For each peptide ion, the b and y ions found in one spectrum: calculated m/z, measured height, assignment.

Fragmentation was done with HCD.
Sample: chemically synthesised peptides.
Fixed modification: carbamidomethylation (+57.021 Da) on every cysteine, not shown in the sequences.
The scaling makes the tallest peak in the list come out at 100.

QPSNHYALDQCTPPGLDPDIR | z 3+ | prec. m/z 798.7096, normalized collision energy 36
175.119 ... 10 [y1];
288.203 ... 100 [y2];
441.738 ... 13 [y8^2];
490.264 ... 23 [y9^2];
500.283 ... 70 [y4];
513.736 ... 3 [b9^2];
615.310 ... 3 [y5];
728.394 ... 2 [y6];
785.415 ... 11 [y7];
882.468 ... 32 [y8];
911.437 ... 2 [b8];
979.521 ... 43 [y9];
1026.464 ... 3 [b9];
1080.568 ... 4 [y10]

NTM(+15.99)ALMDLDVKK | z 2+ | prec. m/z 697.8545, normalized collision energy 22
147.113 ... 31 [y1];
216.098 ... 33 [b2];
275.208 ... 33 [y2];
363.133 ... 38 [b3];
374.276 ... 33 [y3];
434.170 ... 49 [b4];
489.303 ... 20 [y4];
547.254 ... 38 [b5];
590.309 ... 91 [y10^2];
602.387 ... 44 [y5];
640.833 ... 71 [y11^2];
678.295 ... 14 [b6];
717.414 ... 50 [y6];
793.322 ... 20 [b7];
848.455 ... 100 [y7];
906.406 ... 12 [b8];
961.539 ... 64 [y8];
1021.433 ... 16 [b9];
1032.576 ... 76 [y9];
1120.501 ... 16 [b10];
1179.611 ... 41 [y10];
1248.596 ... 5 [b11]

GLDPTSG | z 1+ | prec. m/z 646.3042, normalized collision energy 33
163.071 ... 4 [y2];
171.113 ... 27 [b2];
264.119 ... 12 [y3];
286.140 ... 24 [b3];
361.172 ... 100 [y4];
476.199 ... 11 [y5];
484.240 ... 7 [b5];
571.272 ... 8 [b6]

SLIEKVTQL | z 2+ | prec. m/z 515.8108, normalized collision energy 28
132.102 ... 17 [y1];
201.123 ... 73 [b2];
260.160 ... 6 [y2];
314.207 ... 11 [b3];
361.208 ... 6 [y3];
415.753 ... 19 [y7^2];
443.250 ... 6 [b4];
450.263 ... 2 [b8^2];
460.277 ... 3 [y4];
472.295 ... 2 [y8^2];
571.345 ... 14 [b5];
588.372 ... 21 [y5];
670.413 ... 10 [b6];
717.414 ... 60 [y6];
771.461 ... 11 [b7];
830.498 ... 100 [y7];
899.520 ... 10 [b8]

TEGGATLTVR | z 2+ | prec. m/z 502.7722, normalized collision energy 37
175.119 ... 19 [y1];
231.098 ... 20 [b2];
274.187 ... 4 [y2];
288.119 ... 2 [b3];
375.235 ... 11 [y3];
488.319 ... 11 [y4];
589.367 ... 16 [y5];
660.404 ... 6 [y6];
717.425 ... 11 [y7];
774.447 ... 100 [y8];
903.489 ... 6 [y9]

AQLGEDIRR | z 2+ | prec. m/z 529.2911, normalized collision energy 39
175.119 ... 63 [y1];
200.103 ... 100 [b2];
280.169 ... 8 [y4^2];
313.187 ... 6 [b3];
331.220 ... 3 [y2];
344.690 ... 2 [y5^2];
373.201 ... 11 [y6^2];
429.743 ... 27 [y7^2];
444.304 ... 25 [y3];
493.773 ... 13 [y8^2];
499.251 ... 4 [b5];
559.331 ... 8 [y4];
614.278 ... 2 [b6];
688.374 ... 2 [y5];
745.395 ... 18 [y6];
858.479 ... 13 [y7];
883.463 ... 6 [b8]

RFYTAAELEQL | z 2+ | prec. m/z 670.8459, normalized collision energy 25
132.102 ... 6 [y1];
260.160 ... 62 [y2];
304.177 ... 2 [b2];
355.685 ... 5 [b6^2];
389.203 ... 13 [y3];
420.206 ... 24 [b7^2];
467.240 ... 9 [b3];
476.748 ... 44 [b8^2];
502.287 ... 8 [y4];
541.269 ... 39 [b9^2];
568.288 ... 7 [b4];
605.299 ... 8 [b10^2];
631.330 ... 4 [y5];
639.325 ... 17 [b5];
702.367 ... 2 [y6];
710.362 ... 31 [b6];
839.405 ... 100 [b7];
952.489 ... 78 [b8];
1081.531 ... 90 [b9];
1209.590 ... 11 [b10]

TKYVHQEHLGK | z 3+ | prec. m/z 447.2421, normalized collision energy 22
147.113 ... 3 [y1];
204.134 ... 4 [y2];
230.150 ... 12 [b2];
315.174 ... 6 [b5^2];
317.218 ... 3 [y3];
356.193 ... 5 [y6^2];
379.203 ... 3 [b6^2];
393.213 ... 2 [b3];
424.722 ... 15 [y7^2];
443.725 ... 2 [b7^2];
454.277 ... 3 [y4];
474.257 ... 9 [y8^2];
492.282 ... 1 [b4];
512.254 ... 5 [b8^2];
555.788 ... 100 [y9^2];
568.796 ... 5 [b9^2];
583.320 ... 3 [y5];
597.307 ... 8 [b10^2];
619.836 ... 9 [y10^2];
629.341 ... 3 [b5];
711.378 ... 6 [y6];
848.437 ... 2 [y7]

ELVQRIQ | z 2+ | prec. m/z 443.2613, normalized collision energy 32
147.076 ... 15 [y1];
243.134 ... 16 [b2];
260.160 ... 6 [y2];
272.664 ... 2 [y4^2];
322.198 ... 3 [y5^2];
416.262 ... 31 [y3];
544.320 ... 100 [y4];
626.362 ... 8 [b5];
643.389 ... 78 [y5];
756.473 ... 4 [y6]